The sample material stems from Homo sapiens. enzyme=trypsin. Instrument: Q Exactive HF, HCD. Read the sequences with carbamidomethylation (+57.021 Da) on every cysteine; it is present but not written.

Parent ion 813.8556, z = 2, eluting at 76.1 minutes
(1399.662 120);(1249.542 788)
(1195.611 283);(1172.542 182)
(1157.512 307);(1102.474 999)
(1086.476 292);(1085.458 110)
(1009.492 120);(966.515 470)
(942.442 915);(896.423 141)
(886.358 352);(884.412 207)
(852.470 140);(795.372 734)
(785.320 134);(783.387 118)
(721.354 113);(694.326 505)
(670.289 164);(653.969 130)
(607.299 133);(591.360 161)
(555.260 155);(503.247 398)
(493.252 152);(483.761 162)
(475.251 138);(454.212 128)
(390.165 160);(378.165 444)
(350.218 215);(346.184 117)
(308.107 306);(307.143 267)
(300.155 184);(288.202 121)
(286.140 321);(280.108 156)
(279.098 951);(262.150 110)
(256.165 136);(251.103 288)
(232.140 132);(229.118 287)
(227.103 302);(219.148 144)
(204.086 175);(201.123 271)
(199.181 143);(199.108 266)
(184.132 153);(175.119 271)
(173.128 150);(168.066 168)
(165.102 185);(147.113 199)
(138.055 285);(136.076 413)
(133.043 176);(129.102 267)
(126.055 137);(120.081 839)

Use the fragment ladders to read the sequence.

At charge 2+, a precursor m/z of 813.8556 gives a neutral mass of 1625.697 Da.

Start at 19.018 (water plus a proton) and follow the y series from the C-terminus:
y1 175.119: +156.101 = R
y2 232.140: +57.021 = G
y3 346.184: +114.044 = N
y4 493.252: +147.068 = F
y5 607.299: +114.047 = N
y6 694.326: +87.027 = S
y7 795.372: +101.046 = T
y8 942.442: +147.070 = F
y9 1102.474: +160.032 = C(+57.02)
y10 1249.542: +147.068 = F
Last y ion to MH+: 377.16 = a gap, left open

b series read N-terminus first; origin at a proton (1.007):
b2 279.098: +278.091 = perhaps D + Y, or F + M, or M + M(+15.99) (order unknown)
b3 378.165: +99.067 = V

What the steps support is {278.091}VFCFTSNFNGR; they leave the rest open.

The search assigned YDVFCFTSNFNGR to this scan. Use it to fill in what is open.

YD weighs 278.090, for the gap of 278.091.
Peptide mass: 1625.693 Da (calculated).

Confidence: very high
Marked peaks:
| m/z | ion |
|---|---|
| 175.119 | y1 |
| 232.140 | y2 |
| 346.184 | y3 |
| 493.252 | y4 |
| 607.299 | y5 |
| 694.326 | y6 |
| 795.372 | y7 |
| 942.442 | y8 |
| 1102.474 | y9 |
| 1249.542 | y10 |
| 279.098 | b2 |
| 378.165 | b3 |
| 251.103 | a2 |
| 308.107 | int. FC |
| 120.081 | imm. F |
| 133.043 | imm. C(cam) |
| 136.076 | imm. Y |